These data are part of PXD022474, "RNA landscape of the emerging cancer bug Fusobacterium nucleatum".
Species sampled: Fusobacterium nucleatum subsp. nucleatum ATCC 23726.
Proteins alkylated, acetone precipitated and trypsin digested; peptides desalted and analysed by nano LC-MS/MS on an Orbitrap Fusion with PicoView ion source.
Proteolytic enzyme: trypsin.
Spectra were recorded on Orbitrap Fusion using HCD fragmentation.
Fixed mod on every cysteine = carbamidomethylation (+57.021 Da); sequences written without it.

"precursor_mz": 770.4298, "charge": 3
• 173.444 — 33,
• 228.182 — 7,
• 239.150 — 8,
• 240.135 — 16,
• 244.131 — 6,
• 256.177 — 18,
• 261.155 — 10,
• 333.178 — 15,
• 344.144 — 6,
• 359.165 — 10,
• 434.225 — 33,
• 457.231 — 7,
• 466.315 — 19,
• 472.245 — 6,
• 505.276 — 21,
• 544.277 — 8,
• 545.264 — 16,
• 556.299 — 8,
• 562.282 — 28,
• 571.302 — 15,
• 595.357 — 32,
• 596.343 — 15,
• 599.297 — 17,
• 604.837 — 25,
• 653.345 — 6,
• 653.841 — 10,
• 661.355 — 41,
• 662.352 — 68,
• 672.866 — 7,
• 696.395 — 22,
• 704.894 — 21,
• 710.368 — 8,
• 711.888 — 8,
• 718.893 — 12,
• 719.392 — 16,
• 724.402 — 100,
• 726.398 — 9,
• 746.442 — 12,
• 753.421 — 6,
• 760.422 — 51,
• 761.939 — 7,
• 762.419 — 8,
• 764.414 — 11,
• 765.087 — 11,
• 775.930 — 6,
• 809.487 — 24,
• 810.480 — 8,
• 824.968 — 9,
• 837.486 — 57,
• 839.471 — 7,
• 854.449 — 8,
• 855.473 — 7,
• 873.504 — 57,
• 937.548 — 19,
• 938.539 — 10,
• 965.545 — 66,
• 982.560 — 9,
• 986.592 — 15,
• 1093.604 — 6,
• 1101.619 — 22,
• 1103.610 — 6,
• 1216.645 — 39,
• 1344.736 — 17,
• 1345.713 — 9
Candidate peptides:
- RVPIEEIQKDDIIVVQTGEK, probability 99%
Modifications: none | Elemental formula: C101H173N27O34 | Theoretical neutral mass: 2308.2638 Da | Mass error: +1.6 ppm | Explained intensity: 72% | Bond coverage: 15 of 19 | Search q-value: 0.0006 | Organism: Fusobacterium nucleatum
Identified fragments: 228.182 -> a2; 239.150 -> b2-NH3; 244.131 -> KD internal; 256.177 -> b2; 333.178 -> y3; 344.144 -> DDI internal; 434.225 -> y4; 457.231 -> DDII internal; 466.315 -> b4; 472.245 -> KDDI internal; 544.277 -> y5-H2O; 545.264 -> y5-NH3; 562.282 -> y5; 595.357 -> b5; 604.837 -> b10++; 653.345 -> b11-H2O++; 653.841 -> b11-NH3++; 661.355 -> y6; 662.352 -> b11++; 718.893 -> b12++; 719.392 -> b12++ M+1; 724.402 -> b6; 760.422 -> y7; 809.487 -> a7; 824.968 -> b14++; 837.486 -> b7; 873.504 -> y8; 937.548 -> a8; 938.539 -> b16++; 965.545 -> b8; 986.592 -> y9; 1101.619 -> y10; 1216.645 -> y11; 1344.736 -> y12